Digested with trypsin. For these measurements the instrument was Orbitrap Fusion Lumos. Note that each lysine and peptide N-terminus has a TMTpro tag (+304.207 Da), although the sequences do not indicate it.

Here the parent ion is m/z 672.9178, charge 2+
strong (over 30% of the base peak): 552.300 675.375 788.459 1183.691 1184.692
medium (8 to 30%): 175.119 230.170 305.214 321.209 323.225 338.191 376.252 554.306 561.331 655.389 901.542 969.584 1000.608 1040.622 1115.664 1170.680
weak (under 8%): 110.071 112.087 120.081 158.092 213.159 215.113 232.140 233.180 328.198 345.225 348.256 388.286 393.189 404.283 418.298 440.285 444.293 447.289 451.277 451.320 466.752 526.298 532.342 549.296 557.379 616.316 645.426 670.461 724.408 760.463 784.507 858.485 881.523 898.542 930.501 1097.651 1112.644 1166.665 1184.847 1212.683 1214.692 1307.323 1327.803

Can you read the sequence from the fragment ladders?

The 2+ precursor ion, m/z 672.9178, has neutral mass 1343.821 Da.

y-ion series, C-terminus onward, starting at 19.018 (water plus a proton):
y1 175.119: +156.101 = R
y2 232.140: +57.021 = G
y3 345.225: +113.085 = L/I
y4 444.293: +99.068 = V
y5 557.379: +113.086 = L/I
y6 670.461: +113.082 = L/I
y7 784.507: +114.046 = N
y8 898.542: +114.035 = N
y9 969.584: +71.042 = A
From the last y ion to the intact peptide (MH+): 375.24 = A with the terminal +304.21

For the b series, read from the N-terminus and start from a proton (1.007):
b1 376.252: +375.245 = A with the terminal +304.21
b2 447.289: +71.037 = A
b3 561.331: +114.042 = N
b4 675.375: +114.044 = N
b5 788.459: +113.084 = L/I
b6 901.542: +113.083 = L/I
b7 1000.608: +99.066 = V
From the final b ion to the full peptide (MH+, water subtracted): 326.21 = a stretch of undetermined residues

The matched sequence, AANNLIVLGR, has a theoretical mass of 1343.821 Da. The steps do not tell L from I, so the letters chosen there are not shown by the ladders.

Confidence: 0.99
Peak identities: {"112.087": "imm R-NH3", "158.092": "y(1)-NH3", "175.119": "y(1)", "215.113": "y(2)-NH3", "232.140": "y(2)", "305.214": "whole tag", "328.198": "y(3)-NH3", "345.225": "y(3)", "348.256": "a(1)", "376.252": "b(1)", "440.285": "internal NLIV", "444.293": "y(4)", "447.289": "b(2)", "557.379": "y(5)", "561.331": "b(3)", "670.461": "y(6)", "675.375": "b(4)", "760.463": "a(5)", "784.507": "y(7)", "788.459": "b(5)", "881.523": "y(8)-NH3", "898.542": "y(8)", "901.542": "b(6)", "969.584": "y(9)", "1000.608": "b(7)"}